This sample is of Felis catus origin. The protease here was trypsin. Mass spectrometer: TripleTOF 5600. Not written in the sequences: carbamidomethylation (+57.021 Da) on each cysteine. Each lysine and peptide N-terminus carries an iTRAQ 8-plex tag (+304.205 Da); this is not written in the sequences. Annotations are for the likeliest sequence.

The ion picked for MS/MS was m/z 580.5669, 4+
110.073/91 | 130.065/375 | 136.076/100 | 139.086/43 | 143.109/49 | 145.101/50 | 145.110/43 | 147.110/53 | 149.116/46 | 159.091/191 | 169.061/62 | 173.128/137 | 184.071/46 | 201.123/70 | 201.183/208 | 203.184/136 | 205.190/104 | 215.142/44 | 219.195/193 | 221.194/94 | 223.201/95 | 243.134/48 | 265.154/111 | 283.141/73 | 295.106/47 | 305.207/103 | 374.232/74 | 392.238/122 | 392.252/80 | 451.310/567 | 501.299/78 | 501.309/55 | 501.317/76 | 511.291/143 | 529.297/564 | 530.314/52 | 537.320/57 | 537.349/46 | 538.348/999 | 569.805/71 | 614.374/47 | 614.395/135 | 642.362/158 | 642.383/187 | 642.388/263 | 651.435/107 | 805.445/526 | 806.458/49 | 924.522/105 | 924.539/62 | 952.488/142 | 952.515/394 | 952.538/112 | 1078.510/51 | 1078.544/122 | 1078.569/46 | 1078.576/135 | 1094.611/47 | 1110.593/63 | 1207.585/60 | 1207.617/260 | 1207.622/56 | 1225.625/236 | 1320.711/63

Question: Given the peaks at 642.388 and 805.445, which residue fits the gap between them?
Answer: The step is 163.057; tyrosine (Y) has residue mass 163.063 and matches it.

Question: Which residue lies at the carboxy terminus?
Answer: Lysine, written K.

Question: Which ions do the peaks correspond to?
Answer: 451.310 [y1 +K]; 538.348 [y2 +S]; 651.435 [y3 +L]; 392.238 [b1 +S]; 529.297 [b2 +H]; 265.154 [b2++]; 642.388 [b3 +I]; 805.445 [b4 +Y]; 952.515 [b5 +F]; 569.805 [b6++ +W]; 1225.625 [b7 +S]; 511.291 [b2-H2O]; 1207.622 [b7-H2O]; 1320.711 [b8-H2O]; 501.309 [a2]; 614.395 [a3]; 924.522 [a5]; 173.128 [int SL-CO]; 201.123 [int SL]; 243.134 [int LE]; 110.073 [imm. H]; 136.076 [imm. Y]; 159.091 [imm. W]

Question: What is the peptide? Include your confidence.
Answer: SHIYFWSLEGGSLSK
Match probability: 99%

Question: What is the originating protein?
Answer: EMAP like 2 (EML2, A0ABI8AKQ9), residues 427 to 441.